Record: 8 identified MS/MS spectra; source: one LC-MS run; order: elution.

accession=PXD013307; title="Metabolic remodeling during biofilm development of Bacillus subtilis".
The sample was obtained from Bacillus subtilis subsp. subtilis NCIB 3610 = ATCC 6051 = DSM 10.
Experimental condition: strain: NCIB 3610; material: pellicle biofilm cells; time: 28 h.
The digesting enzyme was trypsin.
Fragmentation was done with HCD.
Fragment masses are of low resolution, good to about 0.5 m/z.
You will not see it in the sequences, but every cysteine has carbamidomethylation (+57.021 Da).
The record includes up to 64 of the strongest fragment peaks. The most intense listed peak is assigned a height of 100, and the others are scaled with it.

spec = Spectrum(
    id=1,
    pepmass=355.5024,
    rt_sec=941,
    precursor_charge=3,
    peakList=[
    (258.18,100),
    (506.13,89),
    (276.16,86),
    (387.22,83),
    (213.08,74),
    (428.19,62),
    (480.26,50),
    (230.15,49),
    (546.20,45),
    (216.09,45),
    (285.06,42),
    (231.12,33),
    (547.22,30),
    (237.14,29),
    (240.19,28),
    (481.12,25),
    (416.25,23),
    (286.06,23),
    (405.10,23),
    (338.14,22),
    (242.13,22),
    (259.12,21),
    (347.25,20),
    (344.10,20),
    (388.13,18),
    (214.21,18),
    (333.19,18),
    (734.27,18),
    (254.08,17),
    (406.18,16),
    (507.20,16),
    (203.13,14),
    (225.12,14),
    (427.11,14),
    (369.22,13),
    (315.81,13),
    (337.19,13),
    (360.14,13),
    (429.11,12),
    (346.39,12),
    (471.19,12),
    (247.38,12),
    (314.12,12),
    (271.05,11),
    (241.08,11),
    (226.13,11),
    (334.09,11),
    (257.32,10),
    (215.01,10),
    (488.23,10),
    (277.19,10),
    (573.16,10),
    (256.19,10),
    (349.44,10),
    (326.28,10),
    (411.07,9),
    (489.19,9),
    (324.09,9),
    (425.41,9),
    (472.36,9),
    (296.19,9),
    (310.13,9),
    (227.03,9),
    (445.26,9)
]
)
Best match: SKPDMTEEK - 0.98
Theoretical neutral mass: 1063.4856 Da
Order taken from the database: S1-K2, P3-D4, E8-K9
Assigned peaks:
506.13  y4
276.16  y2
428.19  b4
216.09  b2
405.10  y3
507.20  y4 13C
429.11  b4 13C
425.41  y7^2+

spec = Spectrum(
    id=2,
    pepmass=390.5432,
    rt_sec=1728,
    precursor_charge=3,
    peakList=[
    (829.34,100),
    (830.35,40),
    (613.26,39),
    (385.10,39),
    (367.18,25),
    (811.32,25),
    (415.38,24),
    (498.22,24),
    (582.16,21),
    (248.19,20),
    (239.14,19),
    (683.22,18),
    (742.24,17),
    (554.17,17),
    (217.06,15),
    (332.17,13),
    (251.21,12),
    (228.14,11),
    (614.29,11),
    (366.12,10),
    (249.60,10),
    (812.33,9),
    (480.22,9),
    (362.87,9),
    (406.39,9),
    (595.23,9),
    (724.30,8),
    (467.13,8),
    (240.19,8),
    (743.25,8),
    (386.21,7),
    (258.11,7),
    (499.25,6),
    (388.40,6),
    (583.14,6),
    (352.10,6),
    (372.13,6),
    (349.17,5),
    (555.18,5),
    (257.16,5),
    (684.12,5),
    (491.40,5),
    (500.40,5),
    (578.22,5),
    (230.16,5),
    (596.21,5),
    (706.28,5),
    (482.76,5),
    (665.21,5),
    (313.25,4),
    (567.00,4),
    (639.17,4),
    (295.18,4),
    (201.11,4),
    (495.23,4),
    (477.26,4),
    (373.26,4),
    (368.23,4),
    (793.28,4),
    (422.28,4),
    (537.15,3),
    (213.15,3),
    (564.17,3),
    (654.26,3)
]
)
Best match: GLGISEDLHTK - 0.99
Theoretical neutral mass: 1168.6088 Da
Order taken from the database: G1-G3, T10-K11
Assigned peaks:
829.34  y7
830.35  y7 13C
613.26  y5
385.10  y3
367.18  y3-18
415.38  y7^2+
498.22  y4
248.19  y2
742.24  y6
228.14  b3
614.29  y5 13C
249.60  y4^2+
480.22  y4-18
743.25  y6 13C
386.21  y3 13C
499.25  y4 13C
230.16  y2-18
368.23  y3-18 13C

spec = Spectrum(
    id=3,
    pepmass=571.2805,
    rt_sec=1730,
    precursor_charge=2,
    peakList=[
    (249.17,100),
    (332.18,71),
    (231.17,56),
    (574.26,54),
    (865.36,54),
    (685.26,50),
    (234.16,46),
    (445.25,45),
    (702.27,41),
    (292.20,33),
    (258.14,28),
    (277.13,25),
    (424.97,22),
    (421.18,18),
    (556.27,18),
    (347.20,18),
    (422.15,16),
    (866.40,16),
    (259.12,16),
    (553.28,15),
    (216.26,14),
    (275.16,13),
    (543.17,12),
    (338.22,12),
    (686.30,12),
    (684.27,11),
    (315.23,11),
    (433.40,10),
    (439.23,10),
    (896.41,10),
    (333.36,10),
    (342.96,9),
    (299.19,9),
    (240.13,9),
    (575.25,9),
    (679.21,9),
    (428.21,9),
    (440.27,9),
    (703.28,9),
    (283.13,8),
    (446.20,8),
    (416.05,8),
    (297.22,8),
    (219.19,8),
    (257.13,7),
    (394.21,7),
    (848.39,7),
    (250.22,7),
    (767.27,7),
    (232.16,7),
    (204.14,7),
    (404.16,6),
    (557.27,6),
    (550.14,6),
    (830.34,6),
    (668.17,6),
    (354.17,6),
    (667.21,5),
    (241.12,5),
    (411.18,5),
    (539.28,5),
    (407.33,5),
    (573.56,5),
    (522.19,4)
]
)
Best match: EFYQEIGQK - 0.99
Theoretical neutral mass: 1140.5451 Da
Order taken from the database: E1-F2, Q8-K9
Assigned peaks:
249.17  a2
332.18  y3
574.26  y5
865.36  y7
445.25  y4
702.27  y6
258.14  y2-17
277.13  b2
556.27  y5-18
866.40  y7 13C
275.16  y2
433.40  y7^2+
575.25  y5 13C
679.21  b5-18
428.21  y4-17
703.28  y6 13C
446.20  y4 13C
257.13  y2-18
848.39  y7-17
550.14  b4-18

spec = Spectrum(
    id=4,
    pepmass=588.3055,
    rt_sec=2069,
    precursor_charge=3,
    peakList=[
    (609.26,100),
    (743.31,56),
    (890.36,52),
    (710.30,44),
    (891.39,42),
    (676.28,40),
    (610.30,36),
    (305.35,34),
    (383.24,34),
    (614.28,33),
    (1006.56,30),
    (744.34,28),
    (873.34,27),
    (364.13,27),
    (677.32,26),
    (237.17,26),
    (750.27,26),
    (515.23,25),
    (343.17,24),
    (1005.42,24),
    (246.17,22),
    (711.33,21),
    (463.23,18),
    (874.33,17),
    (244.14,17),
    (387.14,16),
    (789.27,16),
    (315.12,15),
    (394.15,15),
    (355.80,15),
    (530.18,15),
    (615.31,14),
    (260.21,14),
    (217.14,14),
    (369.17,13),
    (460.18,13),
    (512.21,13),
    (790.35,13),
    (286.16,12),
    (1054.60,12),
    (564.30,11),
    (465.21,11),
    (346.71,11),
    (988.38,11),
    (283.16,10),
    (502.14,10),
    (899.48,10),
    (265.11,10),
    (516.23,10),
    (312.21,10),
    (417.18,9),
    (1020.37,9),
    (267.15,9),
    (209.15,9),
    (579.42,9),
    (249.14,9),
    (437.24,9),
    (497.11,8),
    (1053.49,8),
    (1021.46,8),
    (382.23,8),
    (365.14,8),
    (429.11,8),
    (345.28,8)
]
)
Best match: KGITDVEFYTPEHVK - 0.99
Theoretical neutral mass: 1761.8938 Da
Order taken from the database: K1-G2, I3-D5, V14-K15
Assigned peaks:
609.26  y5
743.31  b7
890.36  b8
710.30  y6
610.30  y5 13C
305.35  y5^2+
383.24  y3
614.28  b6
744.34  b7 13C
873.34  y7
515.23  b5
246.17  y2
711.33  y6 13C
874.33  y7 13C
789.27  y13^2+
355.80  y6^2+
615.31  b6 13C
512.21  y4
516.23  b5 13C
1020.37  y8
1053.49  b9

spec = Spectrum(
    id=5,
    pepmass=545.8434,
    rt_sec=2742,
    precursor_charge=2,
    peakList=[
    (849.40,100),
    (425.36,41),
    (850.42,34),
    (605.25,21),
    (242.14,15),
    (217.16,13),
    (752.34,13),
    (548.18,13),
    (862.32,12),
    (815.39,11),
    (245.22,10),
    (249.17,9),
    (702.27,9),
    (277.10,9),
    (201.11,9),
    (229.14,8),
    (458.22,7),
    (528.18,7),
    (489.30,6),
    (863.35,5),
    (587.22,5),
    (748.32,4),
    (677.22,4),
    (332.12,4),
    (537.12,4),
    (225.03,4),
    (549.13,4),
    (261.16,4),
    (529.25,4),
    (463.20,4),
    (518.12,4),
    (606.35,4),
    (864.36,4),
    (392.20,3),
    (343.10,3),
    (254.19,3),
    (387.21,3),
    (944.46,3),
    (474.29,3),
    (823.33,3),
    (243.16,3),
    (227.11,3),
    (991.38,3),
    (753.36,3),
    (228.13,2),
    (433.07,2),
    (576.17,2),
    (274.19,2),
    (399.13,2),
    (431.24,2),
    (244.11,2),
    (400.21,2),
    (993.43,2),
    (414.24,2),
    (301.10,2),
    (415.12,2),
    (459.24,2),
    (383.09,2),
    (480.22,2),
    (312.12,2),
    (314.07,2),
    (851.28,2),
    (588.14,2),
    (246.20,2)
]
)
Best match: LKPFFALVR - 0.99
Theoretical neutral mass: 1089.6699 Da
Order taken from the database: F5-A6, V8-R9
Assigned peaks:
849.40  y7
425.36  y7^2+
850.42  y7 13C
605.25  y5
242.14  b2
752.34  y6
489.30  y8^2+
225.03  b2-17
606.35  y5 13C
387.21  y3
753.36  y6 13C
274.19  y2

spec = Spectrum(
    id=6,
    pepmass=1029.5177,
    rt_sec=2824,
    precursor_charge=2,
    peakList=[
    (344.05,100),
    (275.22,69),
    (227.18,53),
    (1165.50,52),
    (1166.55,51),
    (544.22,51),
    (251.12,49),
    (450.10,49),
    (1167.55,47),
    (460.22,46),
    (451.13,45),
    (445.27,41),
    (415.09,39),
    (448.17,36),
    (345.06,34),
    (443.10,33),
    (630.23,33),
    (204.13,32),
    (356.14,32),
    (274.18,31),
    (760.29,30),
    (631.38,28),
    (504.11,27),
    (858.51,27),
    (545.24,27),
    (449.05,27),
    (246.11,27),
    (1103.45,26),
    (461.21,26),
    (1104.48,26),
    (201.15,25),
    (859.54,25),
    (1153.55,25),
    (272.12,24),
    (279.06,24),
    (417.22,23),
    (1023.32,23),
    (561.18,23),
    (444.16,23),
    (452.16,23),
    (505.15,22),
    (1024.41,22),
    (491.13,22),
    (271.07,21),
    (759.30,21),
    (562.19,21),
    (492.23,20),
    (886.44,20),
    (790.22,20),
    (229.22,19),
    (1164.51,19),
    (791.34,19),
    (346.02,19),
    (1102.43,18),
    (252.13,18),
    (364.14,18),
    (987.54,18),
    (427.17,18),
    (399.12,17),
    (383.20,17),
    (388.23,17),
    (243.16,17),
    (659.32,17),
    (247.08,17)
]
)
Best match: IIEASAEELDEVEGIGEVR - 0.90
Theoretical neutral mass: 2057.0164 Da
Order taken from the database: S5-L9, G14-I15, G16-E17, V18-R19
Assigned peaks:
227.18  b2
460.22  y4
630.23  y6
356.14  b3
274.18  y2
858.51  y8
759.30  y7
1102.43  y10
987.54  y9
427.17  b4

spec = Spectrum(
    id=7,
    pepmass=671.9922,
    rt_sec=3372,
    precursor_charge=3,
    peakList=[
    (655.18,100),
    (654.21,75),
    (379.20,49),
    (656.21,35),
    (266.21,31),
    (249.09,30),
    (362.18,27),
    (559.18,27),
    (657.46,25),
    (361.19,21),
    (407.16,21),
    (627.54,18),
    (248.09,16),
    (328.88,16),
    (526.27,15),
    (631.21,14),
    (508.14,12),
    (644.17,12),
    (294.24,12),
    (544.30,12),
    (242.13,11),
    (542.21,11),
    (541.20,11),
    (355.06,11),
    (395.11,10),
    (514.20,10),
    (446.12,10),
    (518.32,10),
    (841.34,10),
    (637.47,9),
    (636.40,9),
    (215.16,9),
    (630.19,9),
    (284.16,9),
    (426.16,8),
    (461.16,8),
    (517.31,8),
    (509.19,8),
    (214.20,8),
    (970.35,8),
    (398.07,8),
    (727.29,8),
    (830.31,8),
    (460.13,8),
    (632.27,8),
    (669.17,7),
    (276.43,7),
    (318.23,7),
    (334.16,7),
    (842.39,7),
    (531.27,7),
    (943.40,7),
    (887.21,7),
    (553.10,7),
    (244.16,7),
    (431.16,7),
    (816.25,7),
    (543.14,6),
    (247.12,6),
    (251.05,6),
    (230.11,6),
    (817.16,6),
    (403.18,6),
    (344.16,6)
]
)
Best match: VM(ox)SMGFFVEENAPVVWR - 0.85; VMSM(ox)GFFVEENAPVVWR - 0.10
Theoretical neutral mass: 2012.9488 Da
Order taken from the database: V1-M2, M4-F6, V8-E9, W16-R17
Assigned peaks, assuming the first:
559.18  y4
361.19  y2
328.88  y5^2+
644.17  b11^2+
542.21  y4-17
541.20  y4-18 or y9-18^2+
841.34  y7
970.35  y8
727.29  y6
460.13  y3
669.17  b6
334.16  b3
816.25  b7
247.12  b2

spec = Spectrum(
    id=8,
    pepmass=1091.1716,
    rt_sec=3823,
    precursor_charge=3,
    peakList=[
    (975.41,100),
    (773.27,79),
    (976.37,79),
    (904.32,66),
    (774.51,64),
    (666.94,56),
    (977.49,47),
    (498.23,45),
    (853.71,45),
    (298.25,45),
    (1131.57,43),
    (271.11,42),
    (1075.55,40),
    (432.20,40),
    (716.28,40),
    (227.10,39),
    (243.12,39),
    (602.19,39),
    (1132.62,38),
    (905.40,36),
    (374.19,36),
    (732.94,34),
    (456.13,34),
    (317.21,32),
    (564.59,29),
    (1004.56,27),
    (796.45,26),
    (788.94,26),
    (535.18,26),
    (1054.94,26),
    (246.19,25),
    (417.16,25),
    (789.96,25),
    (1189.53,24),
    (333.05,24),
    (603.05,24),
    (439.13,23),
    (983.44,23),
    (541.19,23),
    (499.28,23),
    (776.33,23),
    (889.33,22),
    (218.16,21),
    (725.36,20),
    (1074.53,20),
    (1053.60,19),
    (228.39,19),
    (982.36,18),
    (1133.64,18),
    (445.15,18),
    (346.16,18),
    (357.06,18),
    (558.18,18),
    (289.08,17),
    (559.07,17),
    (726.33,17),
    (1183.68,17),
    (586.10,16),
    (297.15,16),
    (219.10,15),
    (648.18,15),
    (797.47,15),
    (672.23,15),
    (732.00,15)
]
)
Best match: IIAFGDEDNDLEMLEFAGCGVAMGNGIDAVK - 0.90
Theoretical neutral mass: 3270.4883 Da
Order taken from the database: G5-E15, F16-C19, V21-A22, G26-I27, V30-K31
Assigned peaks:
975.41  y10 or b9
773.27  y8
904.32  y9
853.71  b15^2+
298.25  b3
1131.57  y12
432.20  y4
716.28  y7
227.10  b2
602.19  y6
1132.62  y12 13C
905.40  y9 13C
317.21  y3
246.19  y2
1074.53  y11
445.15  b4